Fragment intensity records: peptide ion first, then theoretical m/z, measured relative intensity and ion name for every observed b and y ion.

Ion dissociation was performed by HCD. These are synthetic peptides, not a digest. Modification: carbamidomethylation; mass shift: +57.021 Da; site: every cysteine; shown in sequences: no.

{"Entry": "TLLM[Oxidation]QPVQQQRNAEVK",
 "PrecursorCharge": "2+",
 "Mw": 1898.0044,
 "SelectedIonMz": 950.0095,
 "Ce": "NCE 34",
 "mz": [147.113, 215.139, 246.181, 328.223, 375.224, 475.258, 648.855, 712.884, 716.405, 786.402, 827.422, 842.944, 844.464, 972.522, 1100.581, 1199.649, 1296.702, 1424.760],
 "RelativeIntensity": [11, 39, 18, 25, 4, 15, 16, 4, 5, 5, 5, 10, 10, 15, 18, 10, 100, 18],
 "annotation": ["y1", "b2", "y2", "b3", "y3", "b4", "y11^2+", "y12^2+", "y6", "y13^2+", "b14^2+", "y14^2+", "y7", "y8", "y9", "y10", "y11", "y12"]}

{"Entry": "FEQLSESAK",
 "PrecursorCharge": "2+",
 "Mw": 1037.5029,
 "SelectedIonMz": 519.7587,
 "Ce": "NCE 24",
 "mz": [147.113, 218.150, 277.118, 305.182, 381.703, 405.177, 434.225, 446.225, 518.261, 521.257, 634.341, 762.399, 891.442],
 "RelativeIntensity": [3, 2, 60, 7, 11, 24, 6, 3, 6, 36, 41, 100, 16],
 "annotation": ["y1", "y2", "b2", "y3", "y7^2+", "b3", "y4", "y8^2+", "b4", "y5", "y6", "y7", "y8"]}

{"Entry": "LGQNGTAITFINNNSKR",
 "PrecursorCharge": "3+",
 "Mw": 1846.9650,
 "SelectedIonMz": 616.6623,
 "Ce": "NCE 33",
 "mz": [171.113, 175.119, 299.171, 366.691, 390.246, 423.233, 496.767, 504.289, 547.291, 603.833, 618.332, 639.352, 689.875, 718.386, 732.375, 775.408, 839.437, 845.459, 867.948, 992.527, 1093.575, 1206.659, 1277.696],
 "RelativeIntensity": [21, 29, 14, 5, 6, 11, 16, 11, 49, 26, 27, 29, 5, 24, 88, 19, 5, 61, 12, 57, 100, 22, 14],
 "annotation": ["b2", "y1", "b3", "y6^2+", "y3", "y7^2+", "y8^2+", "y4", "y9^2+", "y10^2+", "y5", "y11^2+", "y12^2+", "y13^2+", "y6", "y14^2+", "y15^2+", "y7", "y16^2+", "y8", "y9", "y10", "y11"]}

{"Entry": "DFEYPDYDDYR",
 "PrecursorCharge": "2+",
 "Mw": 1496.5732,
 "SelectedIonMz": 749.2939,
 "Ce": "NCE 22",
 "mz": [263.103, 338.182, 392.145, 453.209, 472.193, 553.725, 555.209, 568.236, 618.246, 731.299, 846.326, 943.379, 1106.443, 1235.485],
 "RelativeIntensity": [29, 6, 70, 1, 13, 15, 15, 3, 2, 4, 4, 100, 19, 6],
 "annotation": ["b2", "y2", "b3", "y3", "y7^2+", "y8^2+", "b4", "y4", "y9^2+", "y5", "y6", "y7", "y8", "y9"]}

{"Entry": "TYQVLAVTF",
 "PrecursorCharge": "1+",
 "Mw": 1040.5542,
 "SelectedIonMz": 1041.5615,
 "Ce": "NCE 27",
 "mz": [265.118, 267.134, 366.202, 393.177, 492.245, 550.324, 605.329, 649.392, 676.366, 775.435, 876.483],
 "RelativeIntensity": [10, 8, 3, 76, 73, 3, 43, 2, 100, 32, 10],
 "annotation": ["b2", "y2", "y3", "b3", "b4", "y5", "b5", "y6", "b6", "b7", "b8"]}

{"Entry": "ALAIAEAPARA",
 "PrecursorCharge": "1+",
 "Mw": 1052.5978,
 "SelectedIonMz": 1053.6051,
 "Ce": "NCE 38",
 "mz": [185.128, 246.156, 256.166, 317.193, 369.250, 414.246, 440.287, 485.283, 569.329, 614.326, 640.366, 685.363, 869.484, 964.557, 982.568],
 "RelativeIntensity": [56, 6, 100, 2, 20, 43, 12, 57, 12, 5, 3, 3, 3, 7, 75],
 "annotation": ["b2", "y2", "b3", "y3", "b4", "y4", "b5", "y5", "b6", "y6", "b7", "y7", "y9", "b10", "y10"]}

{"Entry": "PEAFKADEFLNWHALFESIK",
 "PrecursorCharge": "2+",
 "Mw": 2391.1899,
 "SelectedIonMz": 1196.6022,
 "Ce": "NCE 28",
 "mz": [147.113, 227.103, 298.140, 347.229, 445.208, 476.271, 573.303, 623.340, 644.340, 736.424, 759.367, 793.375, 807.461, 828.894, 885.436, 888.410, 944.520, 958.970, 974.502, 1023.491, 1035.478, 1048.036, 1067.007, 1083.555, 1123.549, 1130.599, 1148.076, 1148.562, 1244.642, 1262.605, 1357.726, 1448.684, 1504.795, 1585.743, 1633.837, 1748.864, 1819.901],
 "RelativeIntensity": [7, 19, 52, 51, 67, 37, 62, 77, 46, 54, 83, 5, 80, 17, 32, 52, 68, 17, 44, 43, 36, 52, 60, 100, 79, 46, 8, 74, 69, 31, 43, 26, 38, 18, 18, 8, 15],
 "annotation": ["y1", "b2", "b3", "y3", "b4", "y4", "b5", "y5", "b6", "y6", "b7", "b13^2+", "y7", "b14^2+", "b15^2+", "b8", "y8", "b16^2+", "y16^2+", "b17^2+", "b9", "y17^2+", "b18^2+", "y18^2+", "b19^2+", "y9", "y19^2+", "b10", "y10", "b11", "y11", "b12", "y12", "b13", "y13", "y14", "y15"]}

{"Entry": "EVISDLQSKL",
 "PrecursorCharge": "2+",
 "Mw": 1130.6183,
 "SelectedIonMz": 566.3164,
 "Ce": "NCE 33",
 "mz": [132.102, 229.118, 260.197, 342.202, 347.229, 429.234, 452.261, 475.287, 588.372, 703.398, 790.430, 903.515],
 "RelativeIntensity": [4, 48, 16, 4, 23, 5, 5, 14, 25, 25, 100, 63],
 "annotation": ["y1", "b2", "y2", "b3", "y3", "b4", "y8^2+", "y4", "y5", "y6", "y7", "y8"]}

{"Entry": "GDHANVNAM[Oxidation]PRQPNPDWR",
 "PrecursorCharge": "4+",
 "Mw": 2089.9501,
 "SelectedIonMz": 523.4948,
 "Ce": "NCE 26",
 "mz": [287.143, 310.115, 354.657, 361.198, 381.152, 389.200, 390.175, 392.690, 436.535, 438.212, 463.693, 476.225, 495.195, 573.278, 583.297, 590.270, 594.263, 640.308, 654.299, 656.814, 687.321, 692.333, 702.826, 708.306, 749.354, 759.847, 779.343, 784.374, 926.378],
 "RelativeIntensity": [23, 2, 4, 37, 2, 3, 16, 4, 2, 1, 9, 6, 7, 49, 100, 2, 10, 2, 25, 13, 2, 18, 1, 10, 5, 11, 20, 1, 3],
 "annotation": ["y4^2+", "b3", "b7^2+", "y2", "b4", "y9^3+", "b8^2+", "y6^2+", "b12^3+", "y10^3+", "b9^2+", "y3", "b5", "y4", "y9^2+", "b11^2+", "b6", "y16^3+", "b12^2+", "y10^2+", "y5", "y11^2+", "b13^2+", "b7", "y12^2+", "b14^2+", "b8", "y6", "b9"]}

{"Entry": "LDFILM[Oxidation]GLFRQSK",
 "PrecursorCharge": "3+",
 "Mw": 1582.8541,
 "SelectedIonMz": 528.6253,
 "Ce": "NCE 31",
 "mz": [147.113, 229.118, 234.145, 362.203, 376.187, 418.243, 489.271, 491.761, 518.305, 548.303, 604.845, 665.373, 678.379, 735.892, 778.457, 835.478, 919.496, 982.514, 1095.598, 1208.682],
 "RelativeIntensity": [7, 45, 4, 1, 26, 5, 4, 24, 7, 100, 48, 12, 95, 72, 5, 25, 4, 15, 11, 2],
 "annotation": ["y1", "b2", "y2", "y3", "b3", "y7^2+", "b4", "y8^2+", "y4", "y9^2+", "y10^2+", "y5", "y11^2+", "y12^2+", "y6", "y7", "b8", "y8", "y9", "y10"]}

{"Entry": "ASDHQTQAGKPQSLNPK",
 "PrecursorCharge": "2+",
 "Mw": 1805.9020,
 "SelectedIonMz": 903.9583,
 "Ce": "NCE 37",
 "mz": [147.113, 244.166, 358.208, 411.162, 539.221, 558.325, 640.269, 768.327, 783.436, 839.364, 896.386, 968.552, 1024.481, 1039.589, 1167.648, 1268.696],
 "RelativeIntensity": [17, 100, 30, 61, 51, 17, 31, 12, 72, 41, 16, 19, 17, 17, 13, 19],
 "annotation": ["y1", "y2", "y3", "b4", "b5", "y5", "b6", "b7", "y7", "b8", "b9", "y9", "b10", "y10", "y11", "y12"]}

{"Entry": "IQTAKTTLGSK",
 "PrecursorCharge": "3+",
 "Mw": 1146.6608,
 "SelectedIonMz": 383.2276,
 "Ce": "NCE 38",
 "mz": [147.113, 234.145, 242.150, 291.166, 343.198, 367.724, 403.243, 404.250, 414.235, 453.766, 505.298, 606.346, 734.441, 805.478, 906.525],
 "RelativeIntensity": [81, 57, 19, 100, 5, 12, 5, 57, 3, 3, 37, 84, 28, 15, 2],
 "annotation": ["y1", "y2", "b2", "y3", "b3", "y7^2+", "y8^2+", "y4", "b4", "y9^2+", "y5", "y6", "y7", "y8", "y9"]}

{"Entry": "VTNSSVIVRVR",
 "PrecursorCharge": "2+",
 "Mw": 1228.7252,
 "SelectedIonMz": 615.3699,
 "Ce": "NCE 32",
 "mz": [175.119, 201.123, 274.187, 315.166, 321.724, 371.258, 402.198, 414.774, 430.288, 458.290, 478.780, 489.230, 515.312, 529.357, 565.836, 588.299, 642.441, 741.509, 828.541, 915.573, 956.552, 1029.616, 1055.621, 1130.664],
 "RelativeIntensity": [80, 38, 12, 6, 3, 6, 10, 8, 10, 15, 3, 9, 65, 14, 100, 4, 31, 18, 26, 19, 20, 22, 22, 8],
 "annotation": ["y1", "b2", "y2", "b3", "y5^2+", "y6^2+", "b4", "y7^2+", "y3", "y8^2+", "b9^2+", "b5", "y9^2+", "y4", "y10^2+", "b6", "y5", "y6", "y7", "y8", "b9", "y9", "b10", "y10"]}

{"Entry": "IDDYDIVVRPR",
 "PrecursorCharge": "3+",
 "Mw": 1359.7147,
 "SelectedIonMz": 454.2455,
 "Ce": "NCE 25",
 "mz": [229.118, 344.145, 370.250, 427.764, 428.273, 509.296, 566.809, 624.323],
 "RelativeIntensity": [6, 1, 7, 3, 2, 13, 49, 100],
 "annotation": ["b2", "b3", "y6^2+", "y7^2+", "y3", "y8^2+", "y9^2+", "y10^2+"]}